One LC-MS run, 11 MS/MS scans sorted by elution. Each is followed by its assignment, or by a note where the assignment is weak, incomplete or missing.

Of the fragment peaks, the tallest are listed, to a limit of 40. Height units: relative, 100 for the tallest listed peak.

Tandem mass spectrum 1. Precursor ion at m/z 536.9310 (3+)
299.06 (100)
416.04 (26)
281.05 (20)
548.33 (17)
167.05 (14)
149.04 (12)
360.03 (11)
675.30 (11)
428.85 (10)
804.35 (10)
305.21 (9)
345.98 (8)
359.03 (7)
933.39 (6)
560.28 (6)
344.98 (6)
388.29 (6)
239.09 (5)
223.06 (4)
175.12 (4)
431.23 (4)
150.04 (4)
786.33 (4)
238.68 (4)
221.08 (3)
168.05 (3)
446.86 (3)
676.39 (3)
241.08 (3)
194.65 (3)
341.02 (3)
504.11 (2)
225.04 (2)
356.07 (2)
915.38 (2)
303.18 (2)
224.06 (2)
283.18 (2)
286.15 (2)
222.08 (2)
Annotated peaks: 175.12 [y1 +R], 303.18 [y2 +Q], 431.23 [y3 +Q], 560.28 [y4 +E], 675.30 [y5 +D], 804.35 [y6 +E], 933.39 [y7 +E], 548.33 [b2 +K[TMTpro]D], 676.39 [b3 +Q], 286.15 [y2-NH3], 786.33 [y6-H2O], 915.38 [y7-H2O], 305.21 [tag ion]
ID: K[TMTpro]DQEEDEQQR
Estimated probability: 95%
PTMs: a TMTpro tag on K1 | Theoretical neutral mass: 1607.7712 Da | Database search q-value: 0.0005 | Protein's organism: Mus musculus

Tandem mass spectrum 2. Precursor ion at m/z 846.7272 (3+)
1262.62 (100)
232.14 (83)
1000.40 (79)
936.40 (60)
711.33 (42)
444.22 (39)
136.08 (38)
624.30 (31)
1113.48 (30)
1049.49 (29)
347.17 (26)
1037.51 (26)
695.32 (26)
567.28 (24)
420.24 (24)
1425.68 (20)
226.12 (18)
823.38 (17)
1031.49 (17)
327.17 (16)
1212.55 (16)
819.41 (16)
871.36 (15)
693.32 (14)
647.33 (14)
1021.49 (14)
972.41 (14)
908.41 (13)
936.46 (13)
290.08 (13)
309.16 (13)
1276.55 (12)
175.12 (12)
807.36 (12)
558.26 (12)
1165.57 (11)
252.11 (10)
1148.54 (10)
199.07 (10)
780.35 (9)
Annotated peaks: 175.12 [y1 +R], 232.14 [y2 +G], 347.17 [y3 +N[Deamidated]], 444.22 [y4 +P], 558.26 [y5 +N], 695.32 [y6 +H], 823.38 [y7 +Q], 936.46 [y8 +I], 1037.51 [y9 +T], 1165.57 [y10 +Q], 1262.62 [y11 +P], 1425.68 [y12 +Y], 420.24 [b1 +[TMTpro]-D], 567.28 [b2 +M[Oxidation]], 624.30 [b3 +G], 711.33 [b4 +S], 871.36 [b5 +C[Carbamidomethyl]], 1000.40 [b6 +E], 1113.48 [b7 +I], 1276.55 [b8 +Y], 1148.54 [y10-NH3], 647.33 [b4-CH4SO], 693.32 [b4-H2O], 807.36 [b5-CH4SO], 936.40 [b6-CH4SO], 1049.49 [b7-CH4SO], 1212.55 [b8-CH4SO], 972.41 [a6], 226.12 [int(PQ)], 252.11 [int(HN)], 290.08 [int(C[Carbamidomethyl]E)], 309.16 [int(PQT-H2O)], 327.17 [int(PQT)], 136.08 [Imm-Y]
ID: [TMTpro]-DM[Oxidation]GSC[Carbamidomethyl]EIYPQTIQHNPN[Deamidated]GR
Estimated probability: 99%
PTMs: a TMTpro tag on the N-terminus, oxidation on M2, carbamidomethylation on C5 and deamidation on N17 | Theoretical neutral mass: 2537.1600 Da | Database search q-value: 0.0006 | Protein's organism: Mus musculus

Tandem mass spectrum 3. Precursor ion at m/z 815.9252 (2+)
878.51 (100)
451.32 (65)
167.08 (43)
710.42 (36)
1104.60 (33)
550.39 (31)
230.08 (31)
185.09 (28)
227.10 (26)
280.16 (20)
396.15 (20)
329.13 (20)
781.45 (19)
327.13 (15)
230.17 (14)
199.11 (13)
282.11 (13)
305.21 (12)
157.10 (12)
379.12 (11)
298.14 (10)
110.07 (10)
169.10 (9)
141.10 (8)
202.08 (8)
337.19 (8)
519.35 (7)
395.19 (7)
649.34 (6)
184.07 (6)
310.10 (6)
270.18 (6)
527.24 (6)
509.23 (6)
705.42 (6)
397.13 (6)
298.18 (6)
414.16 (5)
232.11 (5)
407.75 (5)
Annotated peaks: 451.32 [y1 +K[TMTpro]], 550.39 [y2 +V], 710.42 [y3 +C[Carbamidomethyl]], 781.45 [y4 +A], 878.51 [y5 +P], 1104.60 [y7 +PE], 230.08 [b2 +ND], 327.13 [b3 +P], 414.16 [b4 +S], 527.24 [b5 +L], 310.10 [b3-NH3], 396.15 [b4-H2O], 397.13 [b4-NH3], 509.23 [b5-H2O], 202.08 [a2], 141.10 [int(PA-CO)], 157.10 [int(PS-CO)], 167.08 [int(PS-H2O)], 169.10 [int(PA)], 185.09 [int(PS)], 199.11 [int(PE-CO)], 227.10 [int(PE)], 280.16 [int(PSL-H2O)], 298.14 [int(EPA)], 298.18 [int(PSL)], 329.13 [int(PAC[Carbamidomethyl])], 395.19 [int(PEPA)], 305.21 [tag ion]
ID: NDPSLPEPAC[Carbamidomethyl]VK[TMTpro]
Estimated probability: 99%
PTMs: carbamidomethylation on C10 and a TMTpro tag on K12 | Theoretical neutral mass: 1629.8357 Da | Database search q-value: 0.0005 | Protein's organism: Mus musculus

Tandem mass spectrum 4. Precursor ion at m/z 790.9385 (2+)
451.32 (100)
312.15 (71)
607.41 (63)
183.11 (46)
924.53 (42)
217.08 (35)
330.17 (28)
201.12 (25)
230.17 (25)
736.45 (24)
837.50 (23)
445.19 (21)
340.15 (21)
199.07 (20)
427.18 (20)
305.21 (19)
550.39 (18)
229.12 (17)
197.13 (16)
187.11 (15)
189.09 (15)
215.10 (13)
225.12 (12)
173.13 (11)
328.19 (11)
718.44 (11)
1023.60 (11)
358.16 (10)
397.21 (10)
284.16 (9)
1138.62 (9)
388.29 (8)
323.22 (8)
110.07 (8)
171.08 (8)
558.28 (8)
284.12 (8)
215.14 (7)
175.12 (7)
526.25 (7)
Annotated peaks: 451.32 [y1 +K[TMTpro]], 550.39 [y2 +V], 607.41 [y3 +G], 736.45 [y4 +E], 837.50 [y5 +T], 924.53 [y6 +S], 1023.60 [y7 +V], 1138.62 [y8 +D], 201.12 [b2 +LS], 330.17 [b3 +E], 558.28 [b5 +ID], 718.44 [y4-H2O], 183.11 [b2-H2O], 312.15 [b3-H2O], 173.13 [a2], 171.08 [int(ST-H2O)], 187.11 [int(VS)], 189.09 [int(ST)], 199.07 [int(SE-H2O)], 215.10 [int(DV)], 217.08 [int(SE)], 229.12 [int(ID)], 328.19 [int(IDV)], 340.15 [int(EID-H2O)], 358.16 [int(EID)], 445.19 [int(SEID)], 305.21 [tag ion]
ID: LSEIDVSTEGVK[TMTpro]
Estimated probability: 99%
PTMs: a TMTpro tag on K12 | Theoretical neutral mass: 1579.8630 Da | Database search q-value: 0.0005 | Protein's organism: Mus musculus

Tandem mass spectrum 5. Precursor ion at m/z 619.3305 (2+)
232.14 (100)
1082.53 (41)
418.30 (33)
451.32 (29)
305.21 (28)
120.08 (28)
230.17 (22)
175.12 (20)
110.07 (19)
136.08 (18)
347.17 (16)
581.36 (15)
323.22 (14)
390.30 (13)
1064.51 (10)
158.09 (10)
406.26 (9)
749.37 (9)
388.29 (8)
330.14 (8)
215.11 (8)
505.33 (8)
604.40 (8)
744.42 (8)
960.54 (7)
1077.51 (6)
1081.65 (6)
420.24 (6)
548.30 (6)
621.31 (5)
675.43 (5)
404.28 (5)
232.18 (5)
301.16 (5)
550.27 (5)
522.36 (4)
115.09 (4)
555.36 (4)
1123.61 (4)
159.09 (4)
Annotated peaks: 175.12 [y1 +R], 232.14 [y2 +G], 347.17 [y3 +N[Deamidated]], 418.30 [b1 +[TMTpro]-L], 581.36 [b2 +Y], 744.42 [b3 +Y], 158.09 [y1-NH3], 215.11 [y2-NH3], 330.14 [y3-NH3], 390.30 [a1], 120.08 [Imm-F], 136.08 [Imm-Y], 305.21 [tag ion]
ID: [TMTpro]-LYYFN[Deamidated]GR
Estimated probability: 99%
PTMs: a TMTpro tag on the N-terminus and deamidation on N5 | Theoretical neutral mass: 1236.6464 Da | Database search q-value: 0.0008 | Protein's organism: Mus musculus

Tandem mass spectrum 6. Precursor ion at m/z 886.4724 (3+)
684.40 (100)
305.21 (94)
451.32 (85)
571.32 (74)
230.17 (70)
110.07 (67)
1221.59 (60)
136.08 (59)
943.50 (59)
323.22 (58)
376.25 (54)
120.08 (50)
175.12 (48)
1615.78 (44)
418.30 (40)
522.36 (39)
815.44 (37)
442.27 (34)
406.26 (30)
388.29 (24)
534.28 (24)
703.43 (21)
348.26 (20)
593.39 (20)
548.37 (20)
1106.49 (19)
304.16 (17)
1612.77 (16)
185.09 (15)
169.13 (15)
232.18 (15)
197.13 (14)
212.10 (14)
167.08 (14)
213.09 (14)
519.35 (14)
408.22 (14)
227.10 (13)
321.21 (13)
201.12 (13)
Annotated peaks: 451.32 [y1 +K[TMTpro]], 522.36 [y2 +A], 593.39 [y3 +A], 442.27 [b1 +[TMTpro]-H], 571.32 [b2 +E], 684.40 [b3 +L], 815.44 [b4 +M], 408.22 [b4++], 943.50 [b5 +Q], 1221.59 [b7 +YD], 110.07 [Imm-H], 136.08 [Imm-Y], 305.21 [tag ion]
ID: [TMTpro]-HELMQYDLETAAQDLAAK[TMTpro] isolated at M+2
Estimated probability: 99%
PTMs: a TMTpro tag on the N-terminus and a TMTpro tag on K18 | Theoretical neutral mass: 2654.3871 Da | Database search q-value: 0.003

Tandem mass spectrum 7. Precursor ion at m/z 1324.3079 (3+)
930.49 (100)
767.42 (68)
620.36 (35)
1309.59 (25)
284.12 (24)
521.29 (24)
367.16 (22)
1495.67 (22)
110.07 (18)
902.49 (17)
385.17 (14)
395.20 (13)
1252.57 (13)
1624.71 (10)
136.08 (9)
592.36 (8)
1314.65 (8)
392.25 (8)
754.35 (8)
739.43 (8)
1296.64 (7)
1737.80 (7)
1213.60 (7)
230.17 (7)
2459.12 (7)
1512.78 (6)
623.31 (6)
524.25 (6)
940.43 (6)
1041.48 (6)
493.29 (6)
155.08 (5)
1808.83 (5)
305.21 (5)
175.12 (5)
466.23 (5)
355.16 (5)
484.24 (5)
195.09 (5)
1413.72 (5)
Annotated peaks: 175.12 [y1 +R], 395.20 [y3 +YG], 524.25 [y4 +E], 623.31 [y5 +V], 754.35 [y6 +M], 940.43 [y7 +W], 1041.48 [y8 +T], 1252.57 [y10 +PN], 1309.59 [y11 +G], 1495.67 [y12 +W], 1624.71 [y13 +E], 1737.80 [y14 +L], 1808.83 [y15 +A], 392.25 [b1 +[TMTpro]-S], 521.29 [b2 +E], 620.36 [b3 +V], 767.42 [b4 +F], 930.49 [b5 +Y], 1213.60 [b8 +PGE], 1314.65 [b9 +T], 1413.72 [b10 +V], 1512.78 [b11 +V], 1296.64 [b9-H2O], 493.29 [a2], 592.36 [a3], 739.43 [a4], 902.49 [a5], 155.08 [int(PG)], 195.09 [int(HG)], 284.12 [int(PGE)], 355.16 [int(PGEA)], 385.17 [int(PGET)], 484.24 [int(PGETV)], 110.07 [Imm-H], 136.08 [Imm-Y], 305.21 [tag ion]
ID: [TMTpro]-SEVFYPGETVVHGPGEATALEWGPNTWMVEYGR isolated at M+1
Estimated probability: 99%
PTMs: a TMTpro tag on the N-terminus | Theoretical neutral mass: 3968.9004 Da | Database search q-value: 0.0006 | Protein's organism: Mus musculus

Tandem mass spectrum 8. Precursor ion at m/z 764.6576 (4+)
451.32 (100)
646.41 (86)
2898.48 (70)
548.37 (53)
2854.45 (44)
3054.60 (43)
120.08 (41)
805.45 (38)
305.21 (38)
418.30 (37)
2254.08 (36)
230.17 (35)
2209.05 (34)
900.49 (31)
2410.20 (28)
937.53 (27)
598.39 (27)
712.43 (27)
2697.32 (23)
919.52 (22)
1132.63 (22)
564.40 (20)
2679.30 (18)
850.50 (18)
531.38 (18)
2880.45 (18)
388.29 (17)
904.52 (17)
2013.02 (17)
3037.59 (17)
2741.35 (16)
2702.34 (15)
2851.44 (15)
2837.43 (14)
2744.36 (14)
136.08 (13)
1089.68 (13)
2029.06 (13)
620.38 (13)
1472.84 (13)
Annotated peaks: nothing assigned
ID: unknown

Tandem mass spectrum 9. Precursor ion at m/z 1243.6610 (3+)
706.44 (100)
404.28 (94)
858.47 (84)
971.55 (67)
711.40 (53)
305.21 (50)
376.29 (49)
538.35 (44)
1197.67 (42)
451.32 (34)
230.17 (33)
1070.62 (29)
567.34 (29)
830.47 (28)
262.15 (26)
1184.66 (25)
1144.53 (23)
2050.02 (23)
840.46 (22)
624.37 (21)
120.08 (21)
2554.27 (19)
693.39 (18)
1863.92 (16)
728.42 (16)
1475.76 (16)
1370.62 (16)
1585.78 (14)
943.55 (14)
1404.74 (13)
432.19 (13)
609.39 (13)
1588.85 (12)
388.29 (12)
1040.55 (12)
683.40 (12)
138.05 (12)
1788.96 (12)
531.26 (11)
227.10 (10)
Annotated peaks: 451.32 [y1 +K[TMTpro]], 538.35 [y2 +S], 609.39 [y3 +A], 706.44 [y4 +P], 1197.67 [y8], 1475.76 [y10 +YD], 1588.85 [y11 +L], 1788.96 [y13 +SL], 404.28 [b1 +[TMTpro]-V], 567.34 [b2 +Y], 624.37 [b3 +G], 711.40 [b4 +S], 858.47 [b5 +F], 971.55 [b6 +L], 1070.62 [b7 +V], 1184.66 [b8 +N], 693.39 [b4-H2O], 840.46 [b5-H2O], 376.29 [a1], 683.40 [a4], 830.47 [a5], 943.55 [a6], 227.10 [int(PE)], 432.19 [int(PGYN)], 531.26 [int(PGYNV)], 120.08 [Imm-F], 305.21 [tag ion]
ID: [TMTpro]-VYGSFLVNPEPGYNVSLLYDLENLPASK[TMTpro] with a sodium ion in place of a proton (+21.982 Da); the site is not settled
Estimated probability: 90%
Protein's organism: Mus musculus

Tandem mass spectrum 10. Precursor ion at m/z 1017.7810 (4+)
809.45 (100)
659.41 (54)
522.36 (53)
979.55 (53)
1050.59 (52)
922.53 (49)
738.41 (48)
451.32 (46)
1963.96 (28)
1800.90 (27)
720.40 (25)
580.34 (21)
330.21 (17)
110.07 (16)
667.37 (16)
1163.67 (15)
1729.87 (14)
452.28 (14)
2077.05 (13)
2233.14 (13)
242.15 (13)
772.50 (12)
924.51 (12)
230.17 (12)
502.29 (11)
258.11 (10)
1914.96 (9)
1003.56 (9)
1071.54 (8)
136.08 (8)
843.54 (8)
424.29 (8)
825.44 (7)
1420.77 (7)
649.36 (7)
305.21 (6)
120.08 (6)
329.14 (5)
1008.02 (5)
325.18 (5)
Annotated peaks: 451.32 [y1 +K[TMTpro]], 522.36 [y2 +A], 659.41 [y3 +H], 330.21 [y3++], 772.50 [y4 +I], 843.54 [y5 +A], 1003.56 [y6 +C[Carbamidomethyl]], 502.29 [y6++], 452.28 [b1 +[TMTpro]-F], 580.34 [b2 +Q], 667.37 [b3 +S], 738.41 [b4 +A], 809.45 [b5 +A], 922.53 [b6 +I], 979.55 [b7 +G], 1050.59 [b8 +A], 1163.67 [b9 +L], 1729.87 [b14], 1800.90 [b15 +A], 1963.96 [b16 +Y], 2077.05 [b17 +L], 2233.14 [b19 +VG], 649.36 [b3-H2O], 720.40 [b4-H2O], 424.29 [a1], 242.15 [int(LQ)], 110.07 [Imm-H], 120.08 [Imm-F], 136.08 [Imm-Y], 305.21 [tag ion]
ID: [TMTpro]-FQSAAIGALQEASEAYLVGLFEDTNLC[Carbamidomethyl]AIHAK[TMTpro] with a sodium ion in place of a proton (+21.982 Da); the site is not settled
Estimated probability: 90%

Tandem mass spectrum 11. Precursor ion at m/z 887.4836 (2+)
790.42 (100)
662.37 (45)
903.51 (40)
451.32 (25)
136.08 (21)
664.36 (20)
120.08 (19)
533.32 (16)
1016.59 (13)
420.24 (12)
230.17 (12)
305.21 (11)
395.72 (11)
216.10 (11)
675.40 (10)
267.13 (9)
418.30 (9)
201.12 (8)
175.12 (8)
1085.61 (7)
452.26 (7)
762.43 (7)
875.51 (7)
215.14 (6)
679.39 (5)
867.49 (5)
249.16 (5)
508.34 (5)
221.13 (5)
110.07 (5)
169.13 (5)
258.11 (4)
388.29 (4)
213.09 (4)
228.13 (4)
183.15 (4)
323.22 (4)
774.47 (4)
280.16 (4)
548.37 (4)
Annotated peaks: 267.13 [y2 +TF], 420.24 [b1 +[TMTpro]-D], 533.32 [b2 +L], 662.37 [b3 +E], 790.42 [b4 +Q], 903.51 [b5 +I], 1016.59 [b6 +L], 1085.61 [b7-H2O], 762.43 [a4], 875.51 [a5], 201.12 [int(LS)], 215.14 [int(IT)], 216.10 [int(SQ)], 258.11 [int(EQ)], 120.08 [Imm-F], 136.08 [Imm-Y], 305.21 [tag ion]
ID: [TMTpro]-DLEQILSQYITF
Estimated probability: 99%
PTMs: a TMTpro tag on the N-terminus | Theoretical neutral mass: 1772.9521 Da | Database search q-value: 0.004 | Protein's organism: Mus musculus

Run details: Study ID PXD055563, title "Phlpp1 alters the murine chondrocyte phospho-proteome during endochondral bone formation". The biological source of the sample is Mus musculus. The sample: material: chondrocytes; extract: total protein (unenriched); fraction: 12. The digest was prepared with trypsin. Note that the instrument was Orbitrap Fusion Lumos.